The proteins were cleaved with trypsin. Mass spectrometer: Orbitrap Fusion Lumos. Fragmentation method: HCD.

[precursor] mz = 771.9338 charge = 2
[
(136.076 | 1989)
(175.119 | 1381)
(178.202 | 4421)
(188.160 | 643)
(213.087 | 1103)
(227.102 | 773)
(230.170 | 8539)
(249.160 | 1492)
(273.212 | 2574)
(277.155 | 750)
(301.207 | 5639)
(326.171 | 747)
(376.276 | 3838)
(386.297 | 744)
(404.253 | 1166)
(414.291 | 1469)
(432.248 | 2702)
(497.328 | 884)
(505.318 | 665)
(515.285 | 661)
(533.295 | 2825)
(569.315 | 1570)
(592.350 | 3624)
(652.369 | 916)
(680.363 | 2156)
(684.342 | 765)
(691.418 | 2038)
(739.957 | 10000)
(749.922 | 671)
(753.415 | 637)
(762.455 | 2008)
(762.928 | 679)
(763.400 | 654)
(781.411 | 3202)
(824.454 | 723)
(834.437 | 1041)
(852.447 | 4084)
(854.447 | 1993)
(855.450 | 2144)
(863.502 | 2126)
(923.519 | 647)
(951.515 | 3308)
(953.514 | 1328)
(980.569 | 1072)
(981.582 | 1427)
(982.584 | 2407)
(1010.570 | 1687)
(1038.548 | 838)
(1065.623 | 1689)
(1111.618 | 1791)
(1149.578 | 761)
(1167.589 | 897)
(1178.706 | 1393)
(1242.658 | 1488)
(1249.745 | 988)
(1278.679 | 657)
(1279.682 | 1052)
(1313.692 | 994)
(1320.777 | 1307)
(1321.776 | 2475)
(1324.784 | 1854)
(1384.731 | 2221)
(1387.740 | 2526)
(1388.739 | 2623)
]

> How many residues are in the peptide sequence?
10 amino acid residues.

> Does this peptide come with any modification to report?
Yes, list a TMT 6/10/11-plex tag on the N-terminus and a TMT 6/10/11-plex tag on K10.

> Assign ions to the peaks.
376.276 is y1, 505.318 is y2, 592.350 is y3, 691.418 is y4, 762.455 is y5, 863.502 is y6, 1010.570 is y7, 1111.618 is y8, 1242.658 is y9, 301.207 is b1, 432.248 is b2, 533.295 is b3, 680.363 is b4, 781.411 is b5, 852.447 is b6, 951.515 is b7, 1038.548 is b8, 1167.589 is b9, 515.285 is b3-H2O, 763.400 is b5-H2O, 834.437 is b6-H2O, 1149.578 is b9-H2O, 273.212 is a1, 404.253 is a2, 652.369 is a4, 753.415 is a5, 824.454 is a6, 923.519 is a7, 762.928 is p-H2O²⁺, 230.170 is intact tag

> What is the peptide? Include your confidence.
[TMT6plex]-AMTFTAVSEK[TMT6plex]
Assignment confidence: 0.99
Lower-ranked matches: none close

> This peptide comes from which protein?
Bleomycin hydrolase (Blmh, Q8R016), residues 373 to 382.

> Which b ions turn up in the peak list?
b1, b2, b3, b4, b5, b6, b7, b8 and b9.

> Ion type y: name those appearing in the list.
y1, y2, y3, y4, y5, y6, y7, y8 and y9.

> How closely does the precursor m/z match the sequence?
The calculated m/z comes out at 771.9337, for an error of +0.1 ppm.